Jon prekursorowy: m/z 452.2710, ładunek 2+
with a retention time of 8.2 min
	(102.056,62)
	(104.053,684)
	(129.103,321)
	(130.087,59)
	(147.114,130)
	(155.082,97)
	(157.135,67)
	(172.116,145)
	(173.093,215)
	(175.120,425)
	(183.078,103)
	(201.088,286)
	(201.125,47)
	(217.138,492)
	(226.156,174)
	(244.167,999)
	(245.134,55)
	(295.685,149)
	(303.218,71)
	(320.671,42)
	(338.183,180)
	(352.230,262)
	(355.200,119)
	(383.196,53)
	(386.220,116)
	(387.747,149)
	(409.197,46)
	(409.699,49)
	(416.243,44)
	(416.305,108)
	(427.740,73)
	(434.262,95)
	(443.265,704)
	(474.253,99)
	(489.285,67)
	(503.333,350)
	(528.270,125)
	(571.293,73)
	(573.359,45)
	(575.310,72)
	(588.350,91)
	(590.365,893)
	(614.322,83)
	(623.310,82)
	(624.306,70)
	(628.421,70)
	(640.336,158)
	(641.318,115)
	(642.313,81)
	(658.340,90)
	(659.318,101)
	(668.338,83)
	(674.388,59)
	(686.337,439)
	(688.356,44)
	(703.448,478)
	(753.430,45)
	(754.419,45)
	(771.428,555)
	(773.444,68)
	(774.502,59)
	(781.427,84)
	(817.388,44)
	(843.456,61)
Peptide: EALSSLKR
Match probability: 0.99
PTMs: none
Chemical formula: C38H70N12O13
Calculated monoisotopic mass: 902.5185 Da
Matched intensity: 38%
Bond coverage: 7 of 7
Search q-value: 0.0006
Protein: Antitoxin (DEACI_0484, A0A8S0WVT3)
Position in protein: 76-83
Residues whose order the peaks leave open: none
Marked peaks: y5 (590.365), prec-H2O^2+ (443.265), y6 (703.448), y1 (175.120), y4 (503.333), b2 (201.088), y6^2+ (352.230), a2 (173.093), y5^2+ (295.685), y7^2+ (387.747), y3 (416.305), b2-H2O (183.078), y2 (303.218), a1 (102.056), b4-H2O (383.196)

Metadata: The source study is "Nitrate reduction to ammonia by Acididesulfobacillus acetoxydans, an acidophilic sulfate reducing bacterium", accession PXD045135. Sample origin: Acididesulfobacillus acetoxydans. Recorded for this sample: strain: DSM 29876; material: cells; medium: anoxic basal medium with glycerol and yeast extract; time: mid-exponential phase; treatment: sulfate as electron acceptor (20 mM sulfate). Protease for the digest: trypsin. Precursors were fragmented using HCD; instrument: Orbitrap Exploris 480.